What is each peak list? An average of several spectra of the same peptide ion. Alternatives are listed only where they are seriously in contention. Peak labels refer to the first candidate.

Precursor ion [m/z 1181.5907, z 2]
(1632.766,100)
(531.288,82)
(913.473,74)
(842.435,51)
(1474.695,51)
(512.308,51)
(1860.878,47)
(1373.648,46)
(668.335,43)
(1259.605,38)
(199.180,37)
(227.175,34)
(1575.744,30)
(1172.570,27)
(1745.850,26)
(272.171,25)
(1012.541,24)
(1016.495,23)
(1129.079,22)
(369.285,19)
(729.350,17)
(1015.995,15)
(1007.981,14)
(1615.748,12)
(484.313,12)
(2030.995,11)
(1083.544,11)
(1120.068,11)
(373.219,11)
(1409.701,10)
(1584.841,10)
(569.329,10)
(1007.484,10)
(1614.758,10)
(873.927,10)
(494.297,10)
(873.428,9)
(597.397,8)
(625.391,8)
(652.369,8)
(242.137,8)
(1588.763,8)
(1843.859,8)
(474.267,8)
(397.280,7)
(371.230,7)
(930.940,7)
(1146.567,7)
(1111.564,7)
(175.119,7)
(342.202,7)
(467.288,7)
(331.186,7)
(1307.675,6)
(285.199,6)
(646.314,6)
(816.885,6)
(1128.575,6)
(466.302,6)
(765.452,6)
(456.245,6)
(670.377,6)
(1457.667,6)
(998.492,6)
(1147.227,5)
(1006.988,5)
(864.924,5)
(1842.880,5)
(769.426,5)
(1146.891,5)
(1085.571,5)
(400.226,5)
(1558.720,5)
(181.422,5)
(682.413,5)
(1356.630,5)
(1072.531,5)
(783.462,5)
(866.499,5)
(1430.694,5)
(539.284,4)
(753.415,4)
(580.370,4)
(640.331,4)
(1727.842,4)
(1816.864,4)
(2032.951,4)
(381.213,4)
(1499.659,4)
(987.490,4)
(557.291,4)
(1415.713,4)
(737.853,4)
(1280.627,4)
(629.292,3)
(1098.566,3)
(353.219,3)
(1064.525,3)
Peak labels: 175.119: y1, 272.171: y2, 373.219: y3, 474.267: y4, 531.288: y5, 646.314: y6, 227.175: b2, 397.280: b4, 512.308: b5, 625.391: b6, 682.413: b7, 783.462: b8, 629.292: y6-NH3, 494.297: b5-H2O, 765.452: b8-H2O, 199.180: a2, 369.285: a4, 484.313: a5, 597.397: a6, 342.202: int(IDL)
Top hit: IIGIDLGTT[+57.0215]NSC[+57.0215]VAIMDGTTPR (prob. 99%)
Modified residues: carbamidomethylation on T9 and carbamidomethylation on C12; Cleavages seen: 12 of 21; Source protein: Chaperone protein DnaK (dnaK, P0A6Y8); Position in protein: 4-25; Taxon: Escherichia coli; Order taken from the database: G3-I4, T9-M16

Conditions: The sample is from Escherichia coli. The method of fragmentation was HCD.